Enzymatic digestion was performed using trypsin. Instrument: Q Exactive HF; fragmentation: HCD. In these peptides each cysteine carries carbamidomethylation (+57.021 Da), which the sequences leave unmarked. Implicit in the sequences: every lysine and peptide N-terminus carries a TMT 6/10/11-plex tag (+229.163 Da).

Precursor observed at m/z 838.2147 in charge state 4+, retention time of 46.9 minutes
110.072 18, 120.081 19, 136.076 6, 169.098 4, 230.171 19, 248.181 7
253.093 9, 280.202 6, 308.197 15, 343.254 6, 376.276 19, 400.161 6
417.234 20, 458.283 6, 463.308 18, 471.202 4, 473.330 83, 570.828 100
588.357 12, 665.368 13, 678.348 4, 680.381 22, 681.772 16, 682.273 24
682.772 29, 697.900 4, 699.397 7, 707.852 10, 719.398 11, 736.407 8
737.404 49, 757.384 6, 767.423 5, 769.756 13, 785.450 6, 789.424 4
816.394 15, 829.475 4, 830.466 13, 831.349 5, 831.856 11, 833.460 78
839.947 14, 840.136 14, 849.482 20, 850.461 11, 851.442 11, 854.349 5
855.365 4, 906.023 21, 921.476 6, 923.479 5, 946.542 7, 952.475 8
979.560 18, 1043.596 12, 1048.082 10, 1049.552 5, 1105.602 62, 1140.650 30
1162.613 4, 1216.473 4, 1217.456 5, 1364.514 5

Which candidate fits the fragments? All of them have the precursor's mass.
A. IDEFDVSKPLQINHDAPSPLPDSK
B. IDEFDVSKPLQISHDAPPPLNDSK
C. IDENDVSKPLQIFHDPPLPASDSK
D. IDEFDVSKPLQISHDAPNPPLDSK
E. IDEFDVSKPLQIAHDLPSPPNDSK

C fits best.

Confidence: 99%
Annotation: y1 = 376.276, y2 = 463.308, y4 = 665.368, y5 = 736.407, y6 = 833.460, y6 2+ = 417.234, y7 = 946.542, y8 = 1043.596, y9 = 1140.650, y9 2+ = 570.828, b1 = 343.254, b2 = 458.283, b5 = 816.394, b8 2+ = 680.381, b10 2+ = 785.450, b11 2+ = 849.482, b12 2+ = 906.023, b13 2+ = 979.560, b14 2+ = 1048.082, b15 2+ = 1105.602, b15 3+ = 737.404, b16 3+ = 769.756, PA internal = 169.098, HD internal = 253.093, PPL internal = 308.197, FHD internal = 400.161, Imm-H = 110.072, Imm-F = 120.081, whole tag = 230.171